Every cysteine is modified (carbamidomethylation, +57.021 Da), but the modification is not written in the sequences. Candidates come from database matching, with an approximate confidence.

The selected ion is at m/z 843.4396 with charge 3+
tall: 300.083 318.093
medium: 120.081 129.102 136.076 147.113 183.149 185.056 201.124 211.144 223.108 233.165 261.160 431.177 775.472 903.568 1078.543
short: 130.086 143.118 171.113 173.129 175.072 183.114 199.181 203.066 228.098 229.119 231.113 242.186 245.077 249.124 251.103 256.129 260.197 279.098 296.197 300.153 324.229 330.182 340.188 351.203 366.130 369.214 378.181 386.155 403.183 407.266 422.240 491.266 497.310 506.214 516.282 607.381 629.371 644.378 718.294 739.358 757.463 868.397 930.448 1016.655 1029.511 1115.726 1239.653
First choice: DSDLISYDEGGNFVIKPASLFIK [near certain]
PTMs: none
Calculated monoisotopic mass: 2527.2846 Da
Mass error: +4.9 ppm
Intensity explained: 71%
Bonds covered: 11 of 22
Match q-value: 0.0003
Protein: GGDEF domain protein (TDE_1456, Q73MQ2)
Fragment annotation:
120.081 Imm-F
129.102 y1-18
130.086 y1-17
136.076 Imm-Y
147.113 y1
173.129 IS-28 internal
175.072 a2
183.114 IS-18 internal
185.056 b2-18
201.124 IS internal
203.066 b2
223.108 SY-28 internal
229.119 DL internal
233.165 LF-28 internal
242.186 y2-18
245.077 DE internal
251.103 SY internal
256.129 PAS internal
260.197 y2
261.160 LF internal
279.098 YD internal
300.083 b3-18
318.093 b3
366.130 SYD internal
369.214 PASL internal
403.183 a4
407.266 y3
431.177 b4
516.282 PASLF internal
607.381 y5
629.371 PASLFI internal
757.463 y7-18
775.472 y7
903.568 y8
1016.655 y9
1115.726 y10

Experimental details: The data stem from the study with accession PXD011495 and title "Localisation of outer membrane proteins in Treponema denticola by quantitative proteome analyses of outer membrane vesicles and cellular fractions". Derived from Treponema denticola ATCC 35405. Sample conditions: strain: ATCC 35405. For digestion, trypsin was used. The instrument in this experiment was Q Exactive; ions were fragmented by HCD.